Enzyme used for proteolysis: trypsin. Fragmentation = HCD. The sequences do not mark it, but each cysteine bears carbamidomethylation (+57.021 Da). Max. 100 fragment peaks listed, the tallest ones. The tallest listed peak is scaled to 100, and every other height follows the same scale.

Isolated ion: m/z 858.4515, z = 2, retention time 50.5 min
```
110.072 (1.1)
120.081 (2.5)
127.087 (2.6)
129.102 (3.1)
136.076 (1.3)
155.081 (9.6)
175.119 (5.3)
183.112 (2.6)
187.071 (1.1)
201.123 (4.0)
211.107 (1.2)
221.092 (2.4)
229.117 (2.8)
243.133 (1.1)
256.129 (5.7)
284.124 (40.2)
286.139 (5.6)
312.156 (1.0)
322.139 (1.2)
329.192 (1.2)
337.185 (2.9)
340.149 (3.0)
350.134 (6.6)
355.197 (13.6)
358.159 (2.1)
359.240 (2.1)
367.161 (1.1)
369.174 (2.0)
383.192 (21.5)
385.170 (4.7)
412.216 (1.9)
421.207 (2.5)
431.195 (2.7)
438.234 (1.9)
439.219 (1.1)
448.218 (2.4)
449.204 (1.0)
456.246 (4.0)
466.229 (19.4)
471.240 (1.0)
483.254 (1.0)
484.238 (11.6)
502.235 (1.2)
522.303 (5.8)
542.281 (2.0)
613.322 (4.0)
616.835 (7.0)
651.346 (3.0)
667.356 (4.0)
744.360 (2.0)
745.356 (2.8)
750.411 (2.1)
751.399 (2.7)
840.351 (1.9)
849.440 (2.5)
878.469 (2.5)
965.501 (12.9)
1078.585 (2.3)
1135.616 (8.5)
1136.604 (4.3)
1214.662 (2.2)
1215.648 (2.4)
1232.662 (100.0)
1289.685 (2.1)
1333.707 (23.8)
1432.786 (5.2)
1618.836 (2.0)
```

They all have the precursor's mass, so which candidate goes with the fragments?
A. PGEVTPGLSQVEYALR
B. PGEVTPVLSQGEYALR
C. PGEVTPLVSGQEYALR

A. In terms of matched b and y ions, the counts are 21 for A, 15 for B and 15 for C.

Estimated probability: 99%
Explained peaks:
175.12 → y1
359.24 → y3
522.30 → y4
651.35 → y5
750.41 → y6
878.47 → y7
965.50 → y8
483.25 → y8^2+
1078.59 → y9
1135.62 → y10
1232.66 → y11
616.84 → y11^2+
1333.71 → y12
667.36 → y12^2+
1432.79 → y13
1618.84 → y15
155.08 → b2
284.12 → b3
383.19 → b4
484.24 → b5
751.40 → b8
1214.66 → y11-H2O
1215.65 → y11-NH3
466.23 → b5-H2O
127.09 → a2
256.13 → a3
355.20 → a4
456.25 → a5
849.44 → precursor-H2O^2+
183.11 → VT-H2O internal
187.07 → GE internal
201.12 → VT internal
211.11 → EV-H2O internal
229.12 → EV internal
286.14 → GEV internal
136.08 → imm Y